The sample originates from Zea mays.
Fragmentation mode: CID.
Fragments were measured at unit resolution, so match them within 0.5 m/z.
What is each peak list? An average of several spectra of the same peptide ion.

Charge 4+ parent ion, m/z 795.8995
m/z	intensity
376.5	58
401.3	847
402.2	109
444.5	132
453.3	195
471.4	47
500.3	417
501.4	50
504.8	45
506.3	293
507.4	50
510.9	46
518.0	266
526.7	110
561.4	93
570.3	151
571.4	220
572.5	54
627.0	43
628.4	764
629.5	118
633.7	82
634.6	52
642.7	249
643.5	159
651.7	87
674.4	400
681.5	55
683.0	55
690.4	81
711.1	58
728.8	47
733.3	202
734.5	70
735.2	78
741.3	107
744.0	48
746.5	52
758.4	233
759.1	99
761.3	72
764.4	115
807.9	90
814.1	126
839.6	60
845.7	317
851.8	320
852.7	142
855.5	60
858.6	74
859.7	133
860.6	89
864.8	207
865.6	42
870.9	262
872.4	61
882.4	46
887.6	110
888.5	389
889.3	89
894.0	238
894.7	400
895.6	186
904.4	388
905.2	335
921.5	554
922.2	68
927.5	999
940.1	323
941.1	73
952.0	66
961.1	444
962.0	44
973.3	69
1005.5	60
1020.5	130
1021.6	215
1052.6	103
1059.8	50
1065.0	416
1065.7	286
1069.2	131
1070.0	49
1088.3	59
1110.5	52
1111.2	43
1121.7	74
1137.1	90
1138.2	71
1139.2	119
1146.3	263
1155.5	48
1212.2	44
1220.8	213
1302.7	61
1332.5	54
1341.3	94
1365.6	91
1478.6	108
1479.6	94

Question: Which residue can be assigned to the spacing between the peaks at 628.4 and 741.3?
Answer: That is a gap of 112.9, so it matches leucine or isoleucine (L/I) (residue mass 113.1).

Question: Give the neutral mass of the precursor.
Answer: 3179.569 Da, obtained as 4 × (m/z − 1.00728).

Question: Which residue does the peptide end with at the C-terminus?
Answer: Arginine (R).

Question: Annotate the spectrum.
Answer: {"y3": 401.3, "y4": 500.3, "y5": 571.4, "y6": 628.4, "y7": 741.3, "y8": 872.4, "y16 2+": 858.6, "y17 2+": 940.1, "y18 2+": 1021.6, "y19 2+": 1065.0, "b2": 506.3, "b4": 690.4, "b7": 1052.6, "b9": 1302.7, "b13 2+": 904.4, "b14 2+": 961.1, "b16 2+": 1069.2, "b19 2+": 1220.8, "b22 2+": 1341.3, "b6-H2O": 887.6, "b6-NH3": 888.5, "b14-H2O 2+": 952.0, "b17-H2O 2+": 1110.5, "b18-H2O 2+": 1146.3, "y3 iso1": 402.2, "y4 iso1": 501.4, "b2 iso1": 507.4, "y5 iso1": 572.5, "y6 iso1": 629.5}

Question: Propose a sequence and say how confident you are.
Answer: {"[+229.1629]-YIPSNTFSYYDQVLDTTAMLGAVPER": "99%"}

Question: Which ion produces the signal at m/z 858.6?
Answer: The ion y16 2+ gives the peak at m/z 858.6; it corresponds to the last 16 residues (DQVLDTTAMLGAVPER), charge 2+.

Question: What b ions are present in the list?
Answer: b2, b4, b7, b9, b13, b14, b16, b19 and b22.